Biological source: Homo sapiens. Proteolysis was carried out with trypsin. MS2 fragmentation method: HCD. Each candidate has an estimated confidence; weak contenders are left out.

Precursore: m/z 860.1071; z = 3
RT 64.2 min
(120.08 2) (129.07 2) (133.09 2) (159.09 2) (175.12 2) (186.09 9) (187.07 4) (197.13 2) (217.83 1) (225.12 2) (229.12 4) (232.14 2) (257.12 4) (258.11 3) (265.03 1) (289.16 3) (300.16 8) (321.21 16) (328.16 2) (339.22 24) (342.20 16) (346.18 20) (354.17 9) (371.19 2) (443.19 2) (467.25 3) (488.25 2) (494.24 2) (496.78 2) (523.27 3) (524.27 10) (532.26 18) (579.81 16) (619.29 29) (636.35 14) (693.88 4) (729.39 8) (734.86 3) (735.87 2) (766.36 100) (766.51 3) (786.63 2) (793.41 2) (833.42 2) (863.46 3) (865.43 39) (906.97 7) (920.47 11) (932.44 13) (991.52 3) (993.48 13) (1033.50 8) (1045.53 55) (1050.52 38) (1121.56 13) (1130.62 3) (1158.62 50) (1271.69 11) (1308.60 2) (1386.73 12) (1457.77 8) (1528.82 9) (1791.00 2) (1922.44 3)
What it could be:
- [-17.0265]-QLELGAEHALLLDAAGQVFSWGGGR: secure
PTMs: cyclisation to pyroglutamate on the N-terminus
Chemical formula: C116H176N32O35
Precursor error: +0.7 ppm
Matched intensity: 86%
Backbone bonds with an ion: 20 of 24
Protein: RCC1 domain-containing protein 1 (RCCD1, A6NED2)
Organism: Homo sapiens
Measured neutral mass: 2577.299 Da
Stretches of unproven order: Q1-L2, A6-A9
Labelled peaks:
- 175.12: y1
- 232.14: y2
- 289.16: y3
- 346.18: y4
- 532.26: y5
- 619.29: y6
- 766.36: y7
- 865.43: y8
- 993.48: y9
- 1050.52: y10
- 1121.56: y11
- 225.12: b2
- 354.17: b3
- 467.25: b4
- 524.27: b5
- 932.44: b9
- 1045.53: b10
- 523.27: b10++
- 1158.62: b11
- 579.81: b11++
- 1271.69: b12
- 636.35: b12++
- 1386.73: b13
- 693.88: b13++
- 1457.77: b14
- 729.39: b14++
- 1528.82: b15
- 793.41: b16++
- 906.97: b18++
- 488.25: y9-H2O++
- 197.13: a2
- 1130.62: a11
- 129.07: int(GA)
- 186.09: int(GQ)
- 187.07: int(DA)
- 229.12: int(LD)
- 257.12: int(AGQ)
- 258.11: int(GAE)
- 300.16: int(ELG)
- 328.16: int(AAGQ)
- 342.20: int(LLD)
- 120.08: immonium F
- 159.09: immonium W